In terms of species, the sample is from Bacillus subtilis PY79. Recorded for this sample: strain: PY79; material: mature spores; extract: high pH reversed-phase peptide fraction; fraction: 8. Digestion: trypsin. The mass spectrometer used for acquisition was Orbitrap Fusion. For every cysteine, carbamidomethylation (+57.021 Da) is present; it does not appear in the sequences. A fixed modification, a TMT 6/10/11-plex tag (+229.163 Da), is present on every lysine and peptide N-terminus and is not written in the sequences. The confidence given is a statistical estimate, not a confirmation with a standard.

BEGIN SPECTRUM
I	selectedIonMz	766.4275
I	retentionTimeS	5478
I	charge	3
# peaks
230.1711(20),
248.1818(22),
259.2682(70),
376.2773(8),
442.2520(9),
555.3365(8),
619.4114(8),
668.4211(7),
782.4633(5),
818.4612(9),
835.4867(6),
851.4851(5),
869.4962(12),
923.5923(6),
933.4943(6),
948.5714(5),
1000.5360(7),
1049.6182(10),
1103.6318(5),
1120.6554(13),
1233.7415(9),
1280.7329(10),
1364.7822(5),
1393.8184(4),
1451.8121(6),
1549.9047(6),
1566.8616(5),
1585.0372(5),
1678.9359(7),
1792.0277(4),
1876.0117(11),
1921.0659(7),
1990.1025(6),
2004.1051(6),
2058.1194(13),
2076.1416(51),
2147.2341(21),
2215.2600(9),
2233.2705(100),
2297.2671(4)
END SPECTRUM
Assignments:
376.2773 y1
619.4114 y3
835.4867 y5
948.5714 y6
1049.6182 y7
1120.6554 y8
1233.7415 y9
1364.7822 y10
1451.8121 y11
1678.9359 y13
1792.0277 y14
1921.0659 y15
933.4943 b6
818.4612 y5-NH3
1103.6318 y8-NH3
442.2520 b2-CH4SO
555.3365 b3-CH4SO
668.4211 b4-CH4SO
782.4633 b5-CH4SO
869.4962 b6-CH4SO
1000.5360 b7-CH4SO
2297.2671 p
230.1711 cleaved tag
Rank 1: M[+15.9949]EILNSMLATLSESRK (0.99)
Modified residues: oxidation on M1
Elemental formula: C92[13C]8H175N23[15N]2O31S2
Precursor mass error: +3.1 ppm
Explained intensity: 34%
Backbone bonds with an ion: 12 of 15
From protein: Polyribonucleotide nucleotidyltransferase (pnp, P50849)
Protein positions: 532-547
Measured neutral mass: 2296.261 Da